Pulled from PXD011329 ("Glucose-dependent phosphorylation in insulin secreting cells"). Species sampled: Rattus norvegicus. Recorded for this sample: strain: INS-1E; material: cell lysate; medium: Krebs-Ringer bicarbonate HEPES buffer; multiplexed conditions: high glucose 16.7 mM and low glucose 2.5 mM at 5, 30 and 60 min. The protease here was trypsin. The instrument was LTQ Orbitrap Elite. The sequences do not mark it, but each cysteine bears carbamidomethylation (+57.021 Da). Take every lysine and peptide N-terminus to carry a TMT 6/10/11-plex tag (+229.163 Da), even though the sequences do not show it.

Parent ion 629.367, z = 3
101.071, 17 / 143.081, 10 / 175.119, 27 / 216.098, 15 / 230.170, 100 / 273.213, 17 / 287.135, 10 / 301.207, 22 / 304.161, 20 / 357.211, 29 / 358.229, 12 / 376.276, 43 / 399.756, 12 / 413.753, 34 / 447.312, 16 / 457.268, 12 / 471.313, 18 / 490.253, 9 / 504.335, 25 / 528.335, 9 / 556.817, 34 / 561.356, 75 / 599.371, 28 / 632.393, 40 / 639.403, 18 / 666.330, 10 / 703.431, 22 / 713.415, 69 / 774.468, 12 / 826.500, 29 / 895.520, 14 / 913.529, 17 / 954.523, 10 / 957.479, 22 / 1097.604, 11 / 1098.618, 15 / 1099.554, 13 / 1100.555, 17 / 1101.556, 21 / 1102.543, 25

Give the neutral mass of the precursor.
Neutral mass = 3 × (m/z − 1.00728) = 1885.079 Da.

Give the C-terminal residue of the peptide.
Lysine, i.e. K.

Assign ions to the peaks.
y1 +K: 376.276
y2 +A: 447.312
y3 +G: 504.335
y4 +G: 561.356
y5 +A: 632.393
y6 +A: 703.431
y7 +A: 774.468
b1 +Q: 358.229
b2 +L: 471.313
b3 +Q: 599.371
b4 +N: 713.415
b5 +I: 826.500
b6 +S: 913.529
b6-H2O: 895.520
internal AA: 143.081
internal SQ: 216.098
internal SQA: 287.135
imm(Q): 101.071
intact tag: 230.170

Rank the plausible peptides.
QLQNISQAAAAGGAK (very high)

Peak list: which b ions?
b1, b2, b3, b4, b5 and b6.

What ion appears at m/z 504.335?
The identity of the m/z 504.335 peak is y3: the last 3 residues (GAK), charge 1+.

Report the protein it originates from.
Cytoplasmic dynein 1 heavy chain 1 (Dync1h1, P38650), residues 4486 to 4500.

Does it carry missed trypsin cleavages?
No, none.